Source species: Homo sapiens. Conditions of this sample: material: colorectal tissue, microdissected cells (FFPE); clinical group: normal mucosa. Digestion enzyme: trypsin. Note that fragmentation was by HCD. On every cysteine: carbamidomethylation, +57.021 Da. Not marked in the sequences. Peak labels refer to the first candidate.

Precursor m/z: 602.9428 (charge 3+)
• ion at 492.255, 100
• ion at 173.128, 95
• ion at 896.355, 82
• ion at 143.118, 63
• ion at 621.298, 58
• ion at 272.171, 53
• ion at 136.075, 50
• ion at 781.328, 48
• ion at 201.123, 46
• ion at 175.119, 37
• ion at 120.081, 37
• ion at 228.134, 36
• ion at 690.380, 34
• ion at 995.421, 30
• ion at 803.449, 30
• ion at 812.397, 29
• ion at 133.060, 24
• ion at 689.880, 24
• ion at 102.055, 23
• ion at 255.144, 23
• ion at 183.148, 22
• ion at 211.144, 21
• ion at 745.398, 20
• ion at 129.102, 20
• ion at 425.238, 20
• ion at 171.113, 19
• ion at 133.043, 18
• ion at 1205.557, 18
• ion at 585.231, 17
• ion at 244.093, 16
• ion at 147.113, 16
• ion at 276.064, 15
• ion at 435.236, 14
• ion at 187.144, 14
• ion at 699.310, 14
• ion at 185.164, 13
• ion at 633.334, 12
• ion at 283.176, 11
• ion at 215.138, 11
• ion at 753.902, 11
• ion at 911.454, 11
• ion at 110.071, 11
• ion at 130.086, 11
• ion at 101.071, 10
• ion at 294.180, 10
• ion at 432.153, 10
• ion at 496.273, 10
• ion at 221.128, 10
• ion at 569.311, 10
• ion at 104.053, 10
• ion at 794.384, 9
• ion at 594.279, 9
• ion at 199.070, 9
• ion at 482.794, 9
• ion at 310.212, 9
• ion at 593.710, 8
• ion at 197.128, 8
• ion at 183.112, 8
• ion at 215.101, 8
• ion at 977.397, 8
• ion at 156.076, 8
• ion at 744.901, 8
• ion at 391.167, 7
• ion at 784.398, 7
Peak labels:
y1 +R 175.119
y2 +P 272.171
y3 +Y 435.236
y4 +G 492.255
y5 +E 621.298
y6 +C 781.328
y6(2+) 391.167
y7 +D 896.355
y8 +V 995.421
y10 +PL 1205.557
b2 +GI 171.113
b3 +G 228.134
b7 699.310
b8 +L 812.397
y2-NH3 255.144
y10-H2O(2+) 594.279
b6-NH3 585.231
b8-H2O 794.384
a2 143.118
a8 784.398
int(PL-CO) 183.148
int(PL) 211.144
int(VD) 215.101
int(NE) 244.093
int(DC) 276.064
int(PLV) 310.212
int(PLVD) 425.238
int(GMNE) 432.153
imm. E 102.055
imm. M 104.053
imm. C(cam) 133.043
imm. Y 136.075
Suggested sequence: GIGMNEPLVDCEGYPR 99%
Molecular formula: C76H119N21O26S2
Calculated monoisotopic mass: 1805.8077 Da
Intensity explained: 61%
Cleavages seen: 12 of 15
Protein match: 26S proteasome non-ATPase regulatory subunit 9 (PSMD9, O00233)
Observed mass: 1805.807 Da
Order taken from the database: G1-I2, M4-E6